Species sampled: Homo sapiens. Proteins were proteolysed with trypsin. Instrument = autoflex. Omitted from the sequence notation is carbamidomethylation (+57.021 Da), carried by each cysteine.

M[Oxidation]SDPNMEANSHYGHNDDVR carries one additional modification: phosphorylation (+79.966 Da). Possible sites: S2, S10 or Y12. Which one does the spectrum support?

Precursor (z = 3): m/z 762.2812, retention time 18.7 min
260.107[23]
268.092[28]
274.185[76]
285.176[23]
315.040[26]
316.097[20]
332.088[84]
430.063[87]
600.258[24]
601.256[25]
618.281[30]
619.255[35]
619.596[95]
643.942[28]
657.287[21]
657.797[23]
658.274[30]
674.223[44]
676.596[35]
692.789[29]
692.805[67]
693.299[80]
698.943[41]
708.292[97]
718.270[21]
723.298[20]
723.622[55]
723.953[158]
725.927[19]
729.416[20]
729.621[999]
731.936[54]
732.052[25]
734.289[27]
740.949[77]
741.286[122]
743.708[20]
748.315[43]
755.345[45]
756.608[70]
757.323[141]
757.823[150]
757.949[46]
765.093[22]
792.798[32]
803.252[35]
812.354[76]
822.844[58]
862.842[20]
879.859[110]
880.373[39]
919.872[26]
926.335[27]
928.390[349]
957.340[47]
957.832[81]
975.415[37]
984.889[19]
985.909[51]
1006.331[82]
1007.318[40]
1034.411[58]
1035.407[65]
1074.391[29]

It is S2, and not S10, that fits y13++ at 757.323, y15++ at 879.859 and y16++ at 928.390. y13++ at 757.323, y15++ at 879.859 and y16++ at 928.390 can be matched with the modification on S2, but not with it on Y12. The site is S2, and the peptide is written M[Oxidation]S[Phospho]DPNMEANSHYGHNDDVR.

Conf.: 99%
Assignments:
- 274.19: y2
- 618.28: y5
- 755.35: y6
- 812.35: y7
- 975.42: y8
- 600.26: y10++
- 657.29: y11++
- 692.81: y12++
- 757.32: y13++
- 822.84: y14++
- 879.86: y15++
- 928.39: y16++
- 985.91: y17++
- 315.04: b2
- 430.06: b3
- 1006.33: b17++
- 601.26: y5-NH3
- 748.32: y13-H2O++
- 919.87: y16-NH3++
- 332.09: b3-H3PO4
- 674.22: b6-H3PO4
- 957.34: b17-H3PO4++
- 729.62: parent-H3PO4+++
- 740.95: parent-CH4SO+++
- 756.61: parent-NH3+++
- 741.29: parent-CH4SO+++ M+1
- 757.82: y13++ M+1